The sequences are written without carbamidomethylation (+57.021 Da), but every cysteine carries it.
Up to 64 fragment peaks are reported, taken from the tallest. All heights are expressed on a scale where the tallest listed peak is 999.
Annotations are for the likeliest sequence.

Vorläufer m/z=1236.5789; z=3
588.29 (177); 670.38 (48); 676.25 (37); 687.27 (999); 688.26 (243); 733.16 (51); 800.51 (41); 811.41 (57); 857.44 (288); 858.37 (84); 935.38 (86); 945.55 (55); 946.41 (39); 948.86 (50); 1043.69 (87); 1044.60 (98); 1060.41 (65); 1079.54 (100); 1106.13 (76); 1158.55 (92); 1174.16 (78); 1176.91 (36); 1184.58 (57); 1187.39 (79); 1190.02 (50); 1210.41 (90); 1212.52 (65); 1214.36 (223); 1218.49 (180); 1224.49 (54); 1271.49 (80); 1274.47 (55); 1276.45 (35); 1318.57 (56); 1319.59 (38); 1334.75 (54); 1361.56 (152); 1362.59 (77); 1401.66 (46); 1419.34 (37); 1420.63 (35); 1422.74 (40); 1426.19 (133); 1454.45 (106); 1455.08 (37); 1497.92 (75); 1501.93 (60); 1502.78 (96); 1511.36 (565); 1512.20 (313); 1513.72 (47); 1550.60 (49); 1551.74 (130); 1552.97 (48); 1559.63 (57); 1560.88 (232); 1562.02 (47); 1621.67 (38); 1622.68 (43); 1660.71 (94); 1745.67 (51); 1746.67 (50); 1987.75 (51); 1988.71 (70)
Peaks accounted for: y6 (687.27) | y7 (800.51) | y8 (857.44) | y11 (1158.55) | y12 (1318.57) | y15 (1621.67) | y15(2+) (811.41) | y21(2+) (1174.16) | y28(2+) (1560.88) | b5 (588.29) | b8 (945.55) | b9 (1060.41) | b12 (1361.56) | b15 (1745.67) | b19(2+) (1079.54) | b25(2+) (1426.19) | b26(2+) (1454.45) | b27(2+) (1511.36) | y6-NH3 (670.38) | y13-H2O (1401.66) | y28-H2O(2+) (1551.74) | y10 or b18(2+) (1043.69) | y6+i (688.26) | y8+i (858.37) | b8+i (946.41) | y12+i (1319.59) | b12+i (1362.59) | y15+i (1622.68) | b15+i (1746.67)
Peptide call: M[Oxidation]DVLLPLFDDADPTWELVAMTCDN[Deamidated]AGIPNTVEK
ID confidence: fairly high, 95%
PTMs: oxidation on M1 and deamidation on N24
Formula: C162H251N37O56S3
Precursor error: +1.5 ppm
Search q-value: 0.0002
Source protein: Methylcorrinoid:tetrahydrofolate methyltransferase (mtqA, P0DX08)
Residues: 105-137
Species: Eubacterium limosum
Neutral mass: 3706.715 Da
Order not shown by the fragments: M1-L5, P6-F8, D10-D12, P13-W15, E16-V18, M20-T21, D23-A25, P28-K33

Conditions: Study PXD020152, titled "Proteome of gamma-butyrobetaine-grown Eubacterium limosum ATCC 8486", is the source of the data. Taxonomy: Eubacterium limosum. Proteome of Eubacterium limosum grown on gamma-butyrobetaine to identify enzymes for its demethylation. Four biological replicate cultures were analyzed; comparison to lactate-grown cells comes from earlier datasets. Sample details: strain: ATCC 8486; genome: CP019962.1; material: cells; treatment: gamma-butyrobetaine as growth substrate; dose: 50 mM; medium: defined anaerobic low salt medium. Enzyme used for proteolysis: trypsin. Source instrument: Orbitrap Fusion. Fragment masses are of low resolution, good to about 0.5 m/z.